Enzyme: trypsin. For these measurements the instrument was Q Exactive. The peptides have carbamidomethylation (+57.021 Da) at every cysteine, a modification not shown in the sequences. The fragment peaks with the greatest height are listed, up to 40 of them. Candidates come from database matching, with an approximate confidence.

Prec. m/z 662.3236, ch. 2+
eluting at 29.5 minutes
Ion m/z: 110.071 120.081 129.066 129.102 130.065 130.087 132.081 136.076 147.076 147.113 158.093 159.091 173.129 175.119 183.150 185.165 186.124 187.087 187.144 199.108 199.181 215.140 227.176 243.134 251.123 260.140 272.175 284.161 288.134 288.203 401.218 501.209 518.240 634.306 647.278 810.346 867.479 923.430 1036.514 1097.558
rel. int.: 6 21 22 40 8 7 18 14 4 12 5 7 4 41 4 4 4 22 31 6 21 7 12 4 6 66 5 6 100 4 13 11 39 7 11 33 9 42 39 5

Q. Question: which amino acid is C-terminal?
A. R, that is, arginine.

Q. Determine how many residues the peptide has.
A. The peptide has 10 residues.

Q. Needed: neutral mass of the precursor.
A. (m/z − 1.00728) × 2 = 1322.633 Da.

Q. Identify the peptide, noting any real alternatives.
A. TWILYEPMDR
Conf.: 0.99

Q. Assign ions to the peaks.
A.
136.076  immonium Y
158.093  y1-NH3
159.091  immonium W
175.119  y1
199.181  int. IL-CO
227.176  int. IL
260.140  a2
288.134  b2
401.218  b3
501.209  y4-NH3
518.240  y4
647.278  y5
810.346  y6
923.430  y7
1036.514  y8

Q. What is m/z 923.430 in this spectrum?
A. Peak at m/z 923.430, assigned y7: the last 7 residues (LYEPMDR), charge 1+.

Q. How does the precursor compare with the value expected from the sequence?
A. Error -0.2 ppm vs. calculated m/z 662.3237.